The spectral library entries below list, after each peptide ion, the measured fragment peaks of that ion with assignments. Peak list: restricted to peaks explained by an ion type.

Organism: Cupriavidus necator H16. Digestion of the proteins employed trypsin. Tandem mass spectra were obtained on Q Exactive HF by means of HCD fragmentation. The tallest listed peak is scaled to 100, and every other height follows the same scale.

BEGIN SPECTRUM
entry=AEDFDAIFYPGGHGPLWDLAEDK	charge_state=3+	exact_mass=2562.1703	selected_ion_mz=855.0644
n,m/z,abundance,Annotation
1,185.129,8,AI internal
2,201.087,30,b2+
3,235.108,13,DF-CO internal
4,245.077,8,ED internal
5,262.140,13,y2+
6,263.103,11,DF internal
7,300.155,13,DAI internal
8,316.114,37,b3+
9,334.140,10,FDA internal
10,378.130,15,DFD internal
11,447.224,8,FDAI internal
12,449.167,14,DFDA internal
13,575.305,8,y5+
14,578.209,8,b5+
15,649.248,9,b6+
16,737.359,8,y14-H2O++
17,746.365,100,y14++
18,827.897,33,y15++
19,876.406,8,y7+
20,901.430,23,y16++
21,957.972,12,y17++
22,958.474,16,y17++ isotope
23,993.490,10,y18++
24,1051.008,10,y19++
25,1086.543,11,y9+
26,1143.573,25,y10+
27,1394.659,9,y13+
28,1491.723,44,y14+
29,1654.783,8,y15+
END SPECTRUM
ID confidence: 0.99

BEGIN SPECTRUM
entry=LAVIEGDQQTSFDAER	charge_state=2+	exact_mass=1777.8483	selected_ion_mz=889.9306
n,m/z,abundance,Annotation
1,157.134,11,a2+
2,171.113,3,AV internal
3,175.119,12,y1+
4,185.128,52,b2+
5,185.165,15,VI-CO internal
6,213.160,9,VI internal
7,215.139,5,IE-CO internal
8,243.134,14,IE internal
9,284.197,77,b3+
10,300.155,4,IEG internal
11,301.114,2,GDQ internal
12,302.098,2,EGD internal
13,342.201,4,VIE internal
14,369.286,12,a4+
15,375.199,22,y3+
16,397.281,10,b4+
17,413.240,13,AVIE internal
18,415.182,3,IEGD internal
19,490.226,11,y4+
20,498.330,3,a5+
21,526.324,5,b5+
22,637.295,12,y5+
23,691.793,4,y12++
24,698.372,3,b7+
25,724.326,25,y6+
26,739.330,2,y13-H2O++
27,739.828,3,y13-NH3++
28,748.336,7,y13++
29,807.364,2,y7-H2O+
30,825.374,33,y7+
31,935.419,3,y8-H2O+
32,936.400,6,y8-NH3+
33,953.433,22,y8+
34,1063.485,3,y9-H2O+
35,1064.465,12,y9-NH3+
36,1081.492,30,y9+
37,1196.518,18,y10+
38,1235.526,4,y11-H2O+
39,1236.518,6,y11-NH3+
40,1253.540,100,y11+
41,1364.574,16,y12-H2O+
42,1382.583,89,y12+
43,1478.642,2,y13-NH3+
44,1495.665,31,y13+
45,1594.735,6,y14+
END SPECTRUM
ID confidence: 0.99

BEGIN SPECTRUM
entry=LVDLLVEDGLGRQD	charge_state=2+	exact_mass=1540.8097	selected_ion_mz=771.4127
n,m/z,abundance,Annotation
1,185.165,52,a2+
2,213.160,32,b2+
3,244.093,12,y2-H2O+
4,328.187,88,b3+
5,342.202,29,DLL internal
6,413.276,23,a4+
7,441.271,48,b4+
8,455.287,15,LLVE internal
9,475.226,22,y4+
10,554.355,21,b5+
11,645.332,57,y6+
12,760.359,31,y7+
13,889.401,72,y8+
14,988.470,100,y9+
15,1101.553,46,y10+
16,1214.644,12,y11+
17,1329.666,33,y12+
END SPECTRUM
ID confidence: 0.99